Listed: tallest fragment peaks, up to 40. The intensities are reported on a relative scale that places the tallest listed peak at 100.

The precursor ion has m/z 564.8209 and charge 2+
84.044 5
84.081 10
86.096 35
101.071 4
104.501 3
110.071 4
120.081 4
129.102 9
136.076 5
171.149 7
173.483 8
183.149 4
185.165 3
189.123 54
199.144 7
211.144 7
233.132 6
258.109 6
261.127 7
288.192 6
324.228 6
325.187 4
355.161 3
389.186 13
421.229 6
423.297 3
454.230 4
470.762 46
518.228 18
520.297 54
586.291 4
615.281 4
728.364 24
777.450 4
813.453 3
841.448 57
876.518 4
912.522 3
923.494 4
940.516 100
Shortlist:
* M(ox)LQEPLLVVA	99%
Calculated monoisotopic mass: 1127.6260 Da; Mass error: +1.1 ppm; Matched intensity: 72%; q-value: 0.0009; Taxon: Homo sapiens
Labelled peaks:
940.52 → b8
841.45 → b7
189.12 → y2
86.10 → imm L/I
728.36 → b6
518.23 → b4
389.19 → b3
211.14 → internal PL
171.15 → internal VV-CO
261.13 → b2
199.14 → internal VV
324.23 → internal PLL
258.11 → internal QE
288.19 → y3
233.13 → a2
84.04 → imm E-H2O
101.07 → imm Q
183.15 → internal PL-CO
876.52 → b8-CH4SO
777.45 → b7-CH4SO
325.19 → b3-CH4SO
615.28 → b5
454.23 → b4-CH4SO
923.49 → b8-NH3
813.45 → a7
423.30 → internal PLLV
912.52 → a8
355.16 → internal QEP

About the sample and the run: The sample material stems from Homo sapiens. Sample conditions: run type: fraction series; strain: SK-N-MC expressing HLA-A*02:01; material: cells; health: Ewing sarcoma; treatment: interferon gamma; dose: 100 IU/mL; time: 24 h; extract: HLA class I peptides (bb7.2 immunoprecipitation); fraction: 9. The peptides went into the measurement without being digested by a protease. Mass spectrometer Orbitrap Fusion, fragmentation HCD.